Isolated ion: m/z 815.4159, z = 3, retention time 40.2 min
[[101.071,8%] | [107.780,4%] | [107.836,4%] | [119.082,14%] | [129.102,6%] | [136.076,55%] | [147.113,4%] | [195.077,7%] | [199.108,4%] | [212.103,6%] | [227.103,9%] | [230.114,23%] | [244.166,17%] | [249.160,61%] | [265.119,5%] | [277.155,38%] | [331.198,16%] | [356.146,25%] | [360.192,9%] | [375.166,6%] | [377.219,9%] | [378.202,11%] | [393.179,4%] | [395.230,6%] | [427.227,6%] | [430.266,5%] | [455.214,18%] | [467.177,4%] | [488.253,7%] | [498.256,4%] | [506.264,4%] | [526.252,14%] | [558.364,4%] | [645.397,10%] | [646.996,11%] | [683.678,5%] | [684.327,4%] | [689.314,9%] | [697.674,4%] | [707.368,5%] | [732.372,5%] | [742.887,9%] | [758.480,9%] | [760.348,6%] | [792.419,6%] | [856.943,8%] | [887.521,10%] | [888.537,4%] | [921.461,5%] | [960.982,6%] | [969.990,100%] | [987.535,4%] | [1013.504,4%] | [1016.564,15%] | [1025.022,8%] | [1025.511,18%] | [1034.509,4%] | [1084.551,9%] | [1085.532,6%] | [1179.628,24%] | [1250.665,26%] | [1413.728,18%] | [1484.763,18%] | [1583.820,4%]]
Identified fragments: 147.113 is y1, 244.166 is y2, 331.198 is y3, 430.266 is y4, 558.364 is y5, 645.397 is y6, 758.480 is y7, 887.521 is y8, 1016.564 is y9, 1179.628 is y10, 1250.665 is y11, 1413.728 is y12, 707.368 is y12^2, 1484.763 is y13, 742.887 is y13^2, 1583.820 is y14, 792.419 is y14^2, 856.943 is y15^2, 921.461 is y16^2, 969.990 is y17^2, 1084.551 is y19^2, 277.155 is b2, 378.202 is b3, 506.264 is b4, 129.102 is y1-H2O, 960.982 is y17-H2O^2, 1025.022 is y18-H2O^2, 1025.511 is y18-NH3^2, 360.192 is b3-H2O, 488.253 is b4-H2O, 1013.504 is b9-H2O, 249.160 is a2, 199.108 is internal PE-CO, 212.103 is internal TQ-H2O, 227.103 is internal PE, 230.114 is internal TQ, 265.119 is internal YT, 356.146 is internal PEE, 375.166 is internal YTQ-H2O, 393.179 is internal YTQ, 455.214 is internal PEEV, 526.252 is internal PEEVA, 689.314 is internal PEEVAY, 101.071 is imm. Q, 136.076 is imm. Y
Top candidate: LYTQPEEVAYAYEELSKVSPK, 0.99
Modified residues: none | Intensity explained: 86% | Backbone bonds with an ion: 19 of 20 | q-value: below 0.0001 | Precursor neutral mass: 2443.226 Da

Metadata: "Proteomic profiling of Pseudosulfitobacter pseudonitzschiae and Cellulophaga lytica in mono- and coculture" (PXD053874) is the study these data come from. Organisms in this study: Cellulophaga lytica and Pseudosulfitobacter pseudonitzschiae. Recorded for this sample: material: cells from agar colonies; medium: RMAR agar (1.2% agar). Digestion: trypsin. The instrument in this experiment was Orbitrap Exploris 480; ions were fragmented by HCD.